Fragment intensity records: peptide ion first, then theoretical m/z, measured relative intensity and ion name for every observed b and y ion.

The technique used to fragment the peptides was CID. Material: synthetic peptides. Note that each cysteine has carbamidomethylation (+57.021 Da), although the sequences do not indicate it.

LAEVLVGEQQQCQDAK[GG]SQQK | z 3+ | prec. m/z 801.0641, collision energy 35
(314.171, 3) "b3"
(413.239, 5) "b4"
(490.262, 4) "y4"
(526.324, 9) "b5"
(603.780, 4) "y9^2"
(625.392, 13) "b6"
(667.810, 3) "y10^2"
(682.413, 3) "b7"
(731.839, 2) "y11^2"
(732.400, 3) "y5"
(860.389, 12) "y13^2"
(888.900, 100) "y14^2"
(938.434, 29) "y15^2"
(939.515, 26) "b9"
(956.465, 2) "b16^2"
(994.976, 16) "y16^2"
(1044.511, 14) "y17^2"
(1067.573, 1) "b10"
(1109.032, 11) "y18^2"
(1128.040, 1) "b19^2"
(1144.550, 2) "y19^2"

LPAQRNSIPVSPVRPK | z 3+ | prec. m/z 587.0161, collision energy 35
(298.698, 3) "y5^2"
(342.214, 6) "y6^2"
(384.212, 14) "b7^2"
(410.240, 1) "b4"
(440.274, 100) "y8^2"
(489.280, 4) "b9^2"
(496.816, 2) "y9^2"
(499.335, 2) "y4"
(538.814, 11) "b10^2"
(540.332, 3) "y10^2"
(566.341, 8) "b5"
(596.388, 18) "y5"
(597.354, 6) "y11^2"
(675.404, 2) "y12^2"
(680.384, 2) "b6"
(683.420, 32) "y6"
(739.434, 4) "y13^2"
(758.441, 21) "b14^2"
(767.416, 13) "b7"
(774.952, 9) "y14^2"
(782.488, 6) "y7"
(823.478, 4) "y15^2"
(879.541, 59) "y8"
(880.500, 83) "b8"
(1076.621, 1) "b10"

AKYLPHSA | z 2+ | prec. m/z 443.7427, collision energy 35
(177.087, 5) "y2"
(200.139, 34) "b2"
(314.146, 10) "y3"
(344.177, 3) "y6^2"
(355.703, 16) "b6^2"
(363.203, 13) "b3"
(399.219, 29) "b7^2"
(408.224, 21) "y7^2"
(411.199, 67) "y4"
(476.287, 35) "b4"
(524.283, 19) "y5"
(573.340, 9) "b5"
(687.346, 100) "y6"
(710.398, 12) "b6"